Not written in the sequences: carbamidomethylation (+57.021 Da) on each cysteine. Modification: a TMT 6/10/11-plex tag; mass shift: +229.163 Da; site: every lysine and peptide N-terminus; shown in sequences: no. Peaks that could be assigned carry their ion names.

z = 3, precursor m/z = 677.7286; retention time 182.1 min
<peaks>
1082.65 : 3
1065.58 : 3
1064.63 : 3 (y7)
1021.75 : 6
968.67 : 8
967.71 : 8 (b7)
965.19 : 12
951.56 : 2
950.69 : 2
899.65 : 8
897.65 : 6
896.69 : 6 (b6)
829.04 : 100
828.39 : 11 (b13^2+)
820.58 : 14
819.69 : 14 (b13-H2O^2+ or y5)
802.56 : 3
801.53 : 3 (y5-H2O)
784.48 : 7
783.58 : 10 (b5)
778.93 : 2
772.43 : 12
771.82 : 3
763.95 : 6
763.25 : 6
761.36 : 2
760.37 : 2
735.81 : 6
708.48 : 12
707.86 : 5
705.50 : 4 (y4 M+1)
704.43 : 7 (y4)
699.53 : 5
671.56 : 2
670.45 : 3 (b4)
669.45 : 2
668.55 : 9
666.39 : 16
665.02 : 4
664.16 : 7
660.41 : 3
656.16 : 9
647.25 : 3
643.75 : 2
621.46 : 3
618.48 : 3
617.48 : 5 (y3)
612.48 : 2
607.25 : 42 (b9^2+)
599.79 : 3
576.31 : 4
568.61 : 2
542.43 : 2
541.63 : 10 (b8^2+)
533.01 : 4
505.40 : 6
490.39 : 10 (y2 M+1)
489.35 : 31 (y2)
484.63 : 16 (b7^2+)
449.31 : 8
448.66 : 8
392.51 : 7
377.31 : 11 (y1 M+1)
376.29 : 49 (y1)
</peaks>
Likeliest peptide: AQLQILANMDSQLK
Probability correct: 0.99
Modifications: only the fixed ones; Chemical formula: C83[13C]8H157N21[15N]2O26S; Mass error: +2.0 ppm; Backbone bonds with an ion: 10 of 13; Taxon: Homo sapiens; Order taken from the database: A1-Q4

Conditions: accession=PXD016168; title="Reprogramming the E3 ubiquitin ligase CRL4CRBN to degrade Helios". Sample: Homo sapiens. Sample conditions: run type: fraction series; strain: Jurkat; material: cells; health: T-cell acute lymphoblastic leukemia cell line; time: 4 hours; tmt channels: vehicle (DMSO) x3, ALV1 1 µM, ALV2 1 µM; fraction: 10. The protease used was trypsin. Spectra were acquired by CID fragmentation; the instrument was Orbitrap Fusion Lumos. Fragment masses are of low resolution, good to about 0.5 m/z.